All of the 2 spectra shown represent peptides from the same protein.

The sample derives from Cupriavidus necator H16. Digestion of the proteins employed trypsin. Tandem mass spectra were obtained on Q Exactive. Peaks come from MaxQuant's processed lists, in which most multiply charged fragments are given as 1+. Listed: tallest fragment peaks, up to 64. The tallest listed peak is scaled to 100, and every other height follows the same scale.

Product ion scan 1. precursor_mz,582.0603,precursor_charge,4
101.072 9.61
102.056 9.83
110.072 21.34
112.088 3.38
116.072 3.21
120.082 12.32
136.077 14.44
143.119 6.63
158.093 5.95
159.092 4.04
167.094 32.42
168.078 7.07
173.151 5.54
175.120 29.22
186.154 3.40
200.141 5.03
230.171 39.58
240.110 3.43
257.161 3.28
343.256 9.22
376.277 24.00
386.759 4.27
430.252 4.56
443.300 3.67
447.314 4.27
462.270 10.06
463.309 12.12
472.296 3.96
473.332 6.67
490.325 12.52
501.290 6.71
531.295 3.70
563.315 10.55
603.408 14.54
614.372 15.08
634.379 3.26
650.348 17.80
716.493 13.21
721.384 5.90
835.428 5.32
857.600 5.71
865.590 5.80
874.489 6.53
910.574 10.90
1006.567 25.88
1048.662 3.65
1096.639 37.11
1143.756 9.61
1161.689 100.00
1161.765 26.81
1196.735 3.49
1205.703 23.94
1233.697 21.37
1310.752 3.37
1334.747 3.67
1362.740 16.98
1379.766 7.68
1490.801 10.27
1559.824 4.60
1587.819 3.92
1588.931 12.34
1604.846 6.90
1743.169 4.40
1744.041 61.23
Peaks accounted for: 175.120 y1 +R; 462.270 y4 +STV; 563.315 y5 +T; 650.348 y6 +S; 721.384 y7 +A; 835.428 y8 +N; 343.256 b1 +(+229.16)-I; 490.325 b2 +F; 603.408 b3 +I; 716.493 b4 +L; 910.574 b5 +H(+57.02); 1096.639 b7 +AD; 1233.697 b8 +H; 1362.740 b9 +E; 1490.801 b10 +Q; 1604.846 b11 +N; 158.093 y1-NH3; 257.161 y2-NH3; 1587.819 b11-NH3; 1205.703 a8; 1334.747 a9; 101.072 imm. Q; 102.056 imm. E; 110.072 imm. H; 112.088 imm. R-NH3; 120.082 imm. F; 230.171 whole tag
Plausible peptides:
#1 (+229.16)-IFILH(+57.02)ADHEQNASTSTVR (90%)

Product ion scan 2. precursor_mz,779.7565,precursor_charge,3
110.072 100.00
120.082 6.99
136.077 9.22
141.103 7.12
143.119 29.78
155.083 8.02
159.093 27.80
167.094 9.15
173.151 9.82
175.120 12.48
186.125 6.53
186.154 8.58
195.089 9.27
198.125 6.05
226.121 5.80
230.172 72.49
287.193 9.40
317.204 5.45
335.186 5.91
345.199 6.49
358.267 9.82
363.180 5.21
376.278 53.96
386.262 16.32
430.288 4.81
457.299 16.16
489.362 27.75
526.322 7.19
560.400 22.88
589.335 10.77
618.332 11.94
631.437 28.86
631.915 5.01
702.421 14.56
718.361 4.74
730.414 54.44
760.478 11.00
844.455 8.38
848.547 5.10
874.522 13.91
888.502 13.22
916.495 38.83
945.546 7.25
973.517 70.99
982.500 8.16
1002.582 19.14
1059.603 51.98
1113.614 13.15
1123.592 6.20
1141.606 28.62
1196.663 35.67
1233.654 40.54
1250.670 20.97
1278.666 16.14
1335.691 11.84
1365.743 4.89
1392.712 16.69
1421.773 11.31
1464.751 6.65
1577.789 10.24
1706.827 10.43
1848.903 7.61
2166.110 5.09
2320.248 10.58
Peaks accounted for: 376.278 y1 +K(+229.16); 489.362 y2 +L; 560.400 y3 +A; 631.437 y4 +A; 760.478 y5 +E; 874.522 y6 +N; 1002.582 y8 +GA; 1059.603 y9 +G; 1196.663 y10 +H; 1421.773 y13 +GPA; 287.193 b1 +(+229.16)-G; 386.262 b2 +V; 457.299 b3 +A; 730.414 b5 +C(+57.02)L; 916.495 b6 +W; 973.517 b7 +G; 1141.606 b9 +PA; 1278.666 b10 +H; 1335.691 b11 +G; 1392.712 b12 +G; 1577.789 b14 +AN; 1706.827 b15 +E; 1848.903 b17 +AA; 1250.670 y11-NH3; 1123.592 b9-H2O; 358.267 a2; 702.421 a5; 888.502 a6; 1113.614 a9; 155.083 internal GP; 167.094 internal HG-CO; 195.089 internal HG; 226.121 internal GPA; 363.180 internal GPAH; 110.072 imm. H; 159.093 imm. W; 230.172 whole tag
Plausible peptides:
#1 (+229.16)-GVAC(+57.02)LWGPAHGGANEAALK(+229.16) (99%)

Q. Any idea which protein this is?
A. Citrate synthase (cisY, Q0K8G2).

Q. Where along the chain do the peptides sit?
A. IFILHADHEQNASTSTVR (227-244), GVACLWGPAHGGANEAALK (260-278).

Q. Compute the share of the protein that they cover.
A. Together they cover 37 out of 433 residues (9%).